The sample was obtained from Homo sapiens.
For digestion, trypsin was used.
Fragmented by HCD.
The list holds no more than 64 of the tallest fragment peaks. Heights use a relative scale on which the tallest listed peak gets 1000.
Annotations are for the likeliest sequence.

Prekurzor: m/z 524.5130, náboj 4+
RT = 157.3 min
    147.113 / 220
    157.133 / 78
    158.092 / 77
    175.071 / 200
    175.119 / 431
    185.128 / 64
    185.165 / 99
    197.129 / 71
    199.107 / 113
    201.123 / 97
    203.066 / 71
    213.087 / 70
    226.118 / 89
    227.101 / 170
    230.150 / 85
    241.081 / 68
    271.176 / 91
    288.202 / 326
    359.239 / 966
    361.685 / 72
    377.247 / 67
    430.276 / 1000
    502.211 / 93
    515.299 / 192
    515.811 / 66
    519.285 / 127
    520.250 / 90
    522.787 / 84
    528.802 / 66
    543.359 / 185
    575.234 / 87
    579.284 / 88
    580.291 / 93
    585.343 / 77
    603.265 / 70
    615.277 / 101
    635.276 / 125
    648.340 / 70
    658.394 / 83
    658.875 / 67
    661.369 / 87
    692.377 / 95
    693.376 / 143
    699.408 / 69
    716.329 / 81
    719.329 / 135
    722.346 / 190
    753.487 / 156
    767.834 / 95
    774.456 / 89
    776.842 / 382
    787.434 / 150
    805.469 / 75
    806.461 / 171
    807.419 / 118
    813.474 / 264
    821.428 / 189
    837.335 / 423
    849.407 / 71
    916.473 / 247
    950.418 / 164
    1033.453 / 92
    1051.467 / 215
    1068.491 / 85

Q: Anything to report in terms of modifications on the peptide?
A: No modifications to list.

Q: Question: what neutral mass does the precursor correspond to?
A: Applying (m/z − 1.00728) × 4 yields 2094.023 Da.

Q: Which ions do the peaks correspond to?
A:
m/z 157.133: int(LA-28)
m/z 158.092: y1-17
m/z 175.071: a2
m/z 175.119: y1
m/z 185.128: int(LA)
m/z 203.066: b2
m/z 230.150: int(TK)
m/z 271.176: y2-17
m/z 288.202: y2
m/z 359.239: y3
m/z 430.276: y4
m/z 502.211: int(KEED)
m/z 520.250: prec-17^4
m/z 522.787: y9^2
m/z 543.359: y5
m/z 658.394: y6
m/z 719.329: b12^2
m/z 767.834: b13-18^2
m/z 776.842: b13^2
m/z 787.434: y7
m/z 837.335: b7
m/z 916.473: y8
m/z 950.418: b8
m/z 1033.453: b9-18
m/z 1051.467: b9

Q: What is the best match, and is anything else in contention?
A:
- DSSREFDLTKEEDLAALR (confident, 99%)

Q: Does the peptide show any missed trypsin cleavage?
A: 2, C-terminal to R4 and K10.